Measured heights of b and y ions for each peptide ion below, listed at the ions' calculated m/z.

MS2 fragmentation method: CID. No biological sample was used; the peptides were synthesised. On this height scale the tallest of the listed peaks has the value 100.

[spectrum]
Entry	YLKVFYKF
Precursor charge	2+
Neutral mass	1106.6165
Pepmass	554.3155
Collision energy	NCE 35
MZ|I(rel) (%)|Annotation
166.0863|17|y1
252.6627|2|b4 2+
277.1547|7|b2
294.1812|28|y2
302.6601|2|y4 2+
326.1969|1|b5 2+
405.2496|19|b3
407.7285|5|b6 2+
416.2418|13|y6 2+
457.2445|22|y3
471.7760|69|b7 2+
472.7838|4|y7 2+
504.3181|43|b4
604.3130|36|y4
651.3865|33|b5
703.3813|28|y5
814.4498|100|b6
831.4763|7|y6
942.5447|50|b7

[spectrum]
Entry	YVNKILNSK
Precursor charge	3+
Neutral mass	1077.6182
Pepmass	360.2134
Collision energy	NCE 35
MZ|I(rel) (%)|Annotation
234.1448|1|y2
348.1878|11|y3
366.2262|3|b6 2+
377.1819|1|b3
408.7505|100|y7 2+
458.2847|61|y8 2+
461.2718|22|y4
505.2769|4|b4
574.3559|10|y5
618.3610|4|b5

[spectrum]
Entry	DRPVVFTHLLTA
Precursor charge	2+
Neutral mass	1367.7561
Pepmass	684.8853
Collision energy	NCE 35
MZ|I(rel) (%)|Annotation
272.1353|2|b2
468.2565|9|b4
476.7536|40|b8 2+
533.2957|82|b9 2+
554.3297|4|y5
567.3250|9|b5
589.8376|100|b10 2+
627.3719|26|y11 2+
640.3615|55|b11 2+
655.3774|5|y6
714.3933|6|b6
802.4457|4|y7
815.4410|8|b7
952.4999|11|b8
1065.5840|7|b9
1097.6354|4|y10
1178.6681|2|b10

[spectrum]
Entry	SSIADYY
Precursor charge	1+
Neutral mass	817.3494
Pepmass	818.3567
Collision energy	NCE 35
MZ|I(rel) (%)|Annotation
345.1445|1|y2
359.1925|3|b4
460.1714|2|y3
474.2195|22|b5
531.2086|5|y4
637.2828|100|b6
644.2926|7|y5

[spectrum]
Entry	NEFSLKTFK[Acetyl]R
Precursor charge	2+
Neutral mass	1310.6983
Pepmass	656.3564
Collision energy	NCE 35
MZ|I(rel) (%)|Annotation
244.0928|13|b2
345.2245|6|y2
361.2214|2|y5 2+
391.1612|22|b3
417.7634|3|y6 2+
461.2794|11|y7 2+
478.1932|7|b4
492.2929|19|y3
534.8137|100|y8 2+
569.3006|2|b9 2+
591.2773|7|b5
593.3406|79|y4
599.3350|12|y9 2+
719.3723|2|b6
721.4355|57|y5
820.4199|8|b7
834.5196|30|y6
921.5516|50|y7
967.4883|2|b8
1068.6200|22|y8
1137.5939|5|b9

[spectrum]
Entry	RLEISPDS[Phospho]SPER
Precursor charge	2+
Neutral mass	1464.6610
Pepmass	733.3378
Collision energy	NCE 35
MZ|I(rel) (%)|Annotation
270.1924|4|b2
304.1616|15|y2
348.7056|5|b6 2+
385.6395|5|y6 2+
399.2350|29|b3
401.2143|30|y3
406.2191|2|b7 2+
434.1658|5|y7 2+
488.2463|100|y4
489.7182|26|b8 2+
512.3191|49|b4
533.2343|11|b9 2+
534.2239|2|y9 2+
581.7606|19|b10 2+
598.7452|2|y10 2+
599.3511|57|b5
646.2819|21|b11 2+
655.2447|51|y5
770.2717|11|y6
811.4308|77|b7
867.3244|43|y7
954.3564|43|y8
978.4292|2|b8
1065.4612|3|b9
1067.4406|11|y9
1162.5140|5|b10
1196.4830|3|y10
1291.5566|19|b11
1309.5671|6|y11